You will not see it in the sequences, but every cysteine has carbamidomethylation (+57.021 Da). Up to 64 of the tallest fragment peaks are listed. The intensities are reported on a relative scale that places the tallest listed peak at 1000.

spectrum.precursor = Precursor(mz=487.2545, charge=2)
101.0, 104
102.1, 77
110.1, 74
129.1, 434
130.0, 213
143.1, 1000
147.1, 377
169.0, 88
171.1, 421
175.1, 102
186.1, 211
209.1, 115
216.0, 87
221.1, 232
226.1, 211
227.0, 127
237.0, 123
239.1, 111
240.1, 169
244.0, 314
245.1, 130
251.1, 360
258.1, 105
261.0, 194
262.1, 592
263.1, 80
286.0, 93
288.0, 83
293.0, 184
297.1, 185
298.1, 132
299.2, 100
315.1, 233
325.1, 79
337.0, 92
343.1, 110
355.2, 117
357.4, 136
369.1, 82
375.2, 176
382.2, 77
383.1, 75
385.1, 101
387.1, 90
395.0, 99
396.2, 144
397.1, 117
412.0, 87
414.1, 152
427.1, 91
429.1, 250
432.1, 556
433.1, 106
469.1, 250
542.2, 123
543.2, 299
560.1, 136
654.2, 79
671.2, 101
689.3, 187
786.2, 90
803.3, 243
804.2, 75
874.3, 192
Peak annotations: 147.1 is y1 +K; 262.1 is y2 +D; 375.2 is y3 +L; 432.1 is y4 +G; 560.1 is y5 +Q; 689.3 is y6 +E; 803.3 is y7 +N; 874.3 is y8 +A; 171.1 is b2 +VA; 414.1 is b4 +NE; 542.2 is b5 +Q; 129.1 is y1-18; 244.0 is y2-18; 543.2 is y5-17; 396.2 is b4-18; 143.1 is a2; 433.1 is y4 13C; 804.2 is y7 13C
Peptide: VANEQGLDK
ID confidence: very high, 99%
Mods: none | Chemical formula: C40H68N12O16 | Theoretical neutral mass: 972.4876 Da | Precursor error: +7.0 ppm | Intensity explained: 48% | Source protein: Flagellar hook protein FlgE (VC_2197, Q9KQ10) | Observed mass: 972.494 Da

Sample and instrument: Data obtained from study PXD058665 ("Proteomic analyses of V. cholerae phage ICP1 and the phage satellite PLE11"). The study covers Vibrio cholerae O1 biovar El Tor str. N16961 and Vibrio phage ICP1_2006_E. Sample details: strain: ICP1_2006_Dha_E deltaCRISPR deltacas2-3; material: purified ICP1 virions; genotype: PLE-negative host; treatment: infection with ICP1_2006_Dha_E deltaCRISPR deltacas2-3 at MOI 2.5. Proteins were proteolysed with trypsin. Note that the data were acquired on Orbitrap Fusion Lumos with HCD fragmentation. Fragment tolerance: 0.5 m/z.